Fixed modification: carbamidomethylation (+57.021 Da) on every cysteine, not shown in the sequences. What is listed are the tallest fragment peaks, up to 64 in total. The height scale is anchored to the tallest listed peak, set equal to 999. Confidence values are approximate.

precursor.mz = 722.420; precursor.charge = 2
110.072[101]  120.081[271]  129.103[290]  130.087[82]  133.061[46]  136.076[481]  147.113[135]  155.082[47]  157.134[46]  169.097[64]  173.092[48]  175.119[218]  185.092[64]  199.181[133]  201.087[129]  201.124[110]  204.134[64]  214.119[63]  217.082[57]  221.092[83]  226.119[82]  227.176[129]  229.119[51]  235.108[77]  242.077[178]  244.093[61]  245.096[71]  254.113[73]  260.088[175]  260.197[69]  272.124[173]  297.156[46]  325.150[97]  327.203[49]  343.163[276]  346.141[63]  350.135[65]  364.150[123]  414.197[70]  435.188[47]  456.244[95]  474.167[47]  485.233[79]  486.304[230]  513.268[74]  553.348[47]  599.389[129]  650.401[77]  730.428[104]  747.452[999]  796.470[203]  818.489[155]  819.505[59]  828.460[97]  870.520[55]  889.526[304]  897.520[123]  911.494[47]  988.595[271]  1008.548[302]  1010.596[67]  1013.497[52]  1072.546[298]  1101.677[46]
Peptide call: EAAAIVAAPPPPALR, 99%
Modifications: none; Formula: C66H110N18O18; Monoisotopic mass: 1442.8245 Da; Cleavages seen: 10 of 14; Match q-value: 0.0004; Measured neutral mass: 1442.825 Da
Assigned peaks:
a2	173.092
y1	175.119
b2	201.087
int. AAA	214.119
b3-H2O	254.113
b3	272.124
b4-H2O	325.150
int. AAAI	327.203
b4	343.163
b5	456.244
y5	553.348
y6	650.401
y7-NH3	730.428
y7	747.452
y8	818.489
y9	889.526
y10	988.595
y11	1101.677

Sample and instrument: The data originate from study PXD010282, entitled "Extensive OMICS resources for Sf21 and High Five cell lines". Species in the dataset: Spodoptera frugiperda and Trichoplusia ni. Recorded for this sample: strain: Sf21; material: cells; extract: tryptic peptides, high pH reversed-phase prefractionated; method: MaxQuant Andromeda peak list, HCD FTMS. Cleavage enzyme: trypsin. Where isotope peaks gave a fragment's charge, it was converted to its singly charged m/z.